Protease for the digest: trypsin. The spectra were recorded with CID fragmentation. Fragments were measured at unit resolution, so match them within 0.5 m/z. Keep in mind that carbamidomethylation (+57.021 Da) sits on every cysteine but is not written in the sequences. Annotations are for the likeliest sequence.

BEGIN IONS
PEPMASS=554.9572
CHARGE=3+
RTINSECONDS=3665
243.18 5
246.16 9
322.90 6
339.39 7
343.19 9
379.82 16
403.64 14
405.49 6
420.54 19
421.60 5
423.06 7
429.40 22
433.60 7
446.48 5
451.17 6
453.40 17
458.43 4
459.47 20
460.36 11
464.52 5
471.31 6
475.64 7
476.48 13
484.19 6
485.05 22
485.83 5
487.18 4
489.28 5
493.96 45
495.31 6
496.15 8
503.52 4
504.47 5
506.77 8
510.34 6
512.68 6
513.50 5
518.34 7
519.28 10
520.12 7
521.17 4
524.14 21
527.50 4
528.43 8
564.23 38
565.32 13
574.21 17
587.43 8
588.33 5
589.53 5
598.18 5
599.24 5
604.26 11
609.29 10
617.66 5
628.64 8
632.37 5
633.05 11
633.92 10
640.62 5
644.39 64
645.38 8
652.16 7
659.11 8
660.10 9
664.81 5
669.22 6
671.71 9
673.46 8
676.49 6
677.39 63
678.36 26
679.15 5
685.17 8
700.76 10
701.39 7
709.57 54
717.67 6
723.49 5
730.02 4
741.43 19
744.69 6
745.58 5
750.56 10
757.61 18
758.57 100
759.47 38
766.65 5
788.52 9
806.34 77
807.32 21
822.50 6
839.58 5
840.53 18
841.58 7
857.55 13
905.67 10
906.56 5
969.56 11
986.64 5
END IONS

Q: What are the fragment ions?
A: 246.16 y2; 459.47 y4; 587.43 y5; 644.39 y6; 758.57 y7; 379.82 y7^2+; 857.55 y8; 429.40 y8^2+; 986.64 y9; 493.96 y9^2+; 451.17 b4; 564.23 b5; 677.39 b6; 806.34 b7; 403.64 b7^2+; 905.67 b8; 453.40 b8^2+; 660.10 b12^2+; 709.57 b13^2+; 565.32 b5 iso1; 645.38 y6 iso1; 678.36 b6 iso1; 759.47 y7 iso1; 807.32 b7 iso1; 906.56 b8 iso1

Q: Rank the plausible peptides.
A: MGDFLIEVNGQNVVK
P(correct): 99%

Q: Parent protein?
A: SH3 and multiple ankyrin repeat domains protein 1 (Shank1, D3YZU1, Mus musculus), residues 718 to 732 (shared; other genes: 1).

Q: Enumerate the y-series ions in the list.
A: y2, y4, y5, y6, y7, y8 and y9.